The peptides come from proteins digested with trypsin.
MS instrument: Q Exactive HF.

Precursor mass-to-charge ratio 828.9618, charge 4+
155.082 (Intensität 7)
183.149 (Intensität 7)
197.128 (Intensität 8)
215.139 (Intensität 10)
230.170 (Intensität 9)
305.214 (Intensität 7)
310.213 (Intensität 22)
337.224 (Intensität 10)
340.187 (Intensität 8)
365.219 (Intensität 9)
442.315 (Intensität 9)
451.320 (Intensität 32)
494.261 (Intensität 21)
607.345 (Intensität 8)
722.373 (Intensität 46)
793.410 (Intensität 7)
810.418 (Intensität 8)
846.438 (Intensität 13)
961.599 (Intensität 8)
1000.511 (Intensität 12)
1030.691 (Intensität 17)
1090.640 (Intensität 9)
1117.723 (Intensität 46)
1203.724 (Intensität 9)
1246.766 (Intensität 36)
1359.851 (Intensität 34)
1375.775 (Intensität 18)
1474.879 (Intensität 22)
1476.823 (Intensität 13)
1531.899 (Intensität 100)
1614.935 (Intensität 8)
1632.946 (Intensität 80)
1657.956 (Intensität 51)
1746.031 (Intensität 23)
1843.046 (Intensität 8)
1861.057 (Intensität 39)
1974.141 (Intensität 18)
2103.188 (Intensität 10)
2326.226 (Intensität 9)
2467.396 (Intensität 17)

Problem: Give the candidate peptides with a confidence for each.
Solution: LTLVC(+57.02)STAPGPLELDLTGDLESFK(+304.21)K(+304.21), 0.99

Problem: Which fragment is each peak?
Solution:
155.082 → int PG
197.128 → b2-H2O
215.139 → b2
305.214 → tag ion
310.213 → b3-H2O
340.187 → int PLE
365.219 → int PGPL
442.315 → y2²⁺
451.320 → y1
494.261 → int PGPLE
607.345 → int PGPLEL
846.438 → b8
1000.511 → b10
1030.691 → y3
1117.723 → y4
1246.766 → y5
1359.851 → y6
1474.879 → y7
1531.899 → y8
1614.935 → y9-H2O
1632.946 → y9
1746.031 → y10
1843.046 → y11-H2O
1861.057 → y11
1974.141 → y12
2103.188 → y13
2467.396 → y17

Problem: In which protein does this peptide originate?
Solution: Rho GDP-dissociation inhibitor 1 (Arhgdia, Q5XI73), residues 75 to 99.

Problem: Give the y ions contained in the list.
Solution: y1, y2, y3, y4, y5, y6, y7, y8, y9, y10, y11, y12, y13 and y17.

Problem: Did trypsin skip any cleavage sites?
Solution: 1 missed: after K24.